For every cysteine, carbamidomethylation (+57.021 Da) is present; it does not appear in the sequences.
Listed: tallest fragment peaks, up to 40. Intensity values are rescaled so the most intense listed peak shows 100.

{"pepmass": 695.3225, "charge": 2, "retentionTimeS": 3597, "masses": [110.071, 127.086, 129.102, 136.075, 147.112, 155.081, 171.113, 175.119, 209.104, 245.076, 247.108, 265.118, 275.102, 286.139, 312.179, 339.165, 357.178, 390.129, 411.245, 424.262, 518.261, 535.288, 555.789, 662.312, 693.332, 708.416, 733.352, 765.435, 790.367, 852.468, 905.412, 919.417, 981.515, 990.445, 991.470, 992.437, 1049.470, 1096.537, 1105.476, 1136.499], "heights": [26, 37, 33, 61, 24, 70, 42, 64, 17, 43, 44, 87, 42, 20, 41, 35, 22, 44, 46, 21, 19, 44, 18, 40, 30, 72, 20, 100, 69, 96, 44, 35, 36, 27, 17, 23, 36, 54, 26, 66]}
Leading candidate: GPVSGSPDSMNVSR
Conf.: 99%
PTMs: none; Calculated monoisotopic mass: 1388.6354 Da; Error: -3.6 ppm; Explained intensity: 22%; Cleavages seen: 7 of 13; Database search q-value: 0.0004; Protein's organism: Mus musculus; Order taken from the database: G1-P2, P7-D8, S9-S13
Assigned peaks: a2 (127.086); b2 (155.081); y1 (175.119); y6 (693.332); y8 (905.412); y9 (992.437); y10 (1049.470); y11 (1136.499)

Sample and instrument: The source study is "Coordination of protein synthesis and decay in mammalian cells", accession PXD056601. Material from Mus musculus was analysed. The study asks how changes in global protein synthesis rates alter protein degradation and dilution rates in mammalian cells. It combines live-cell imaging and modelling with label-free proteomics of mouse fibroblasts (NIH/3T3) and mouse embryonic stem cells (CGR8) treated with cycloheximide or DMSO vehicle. Protease for the digest: trypsin. Instrument: Orbitrap Exploris 480, HCD.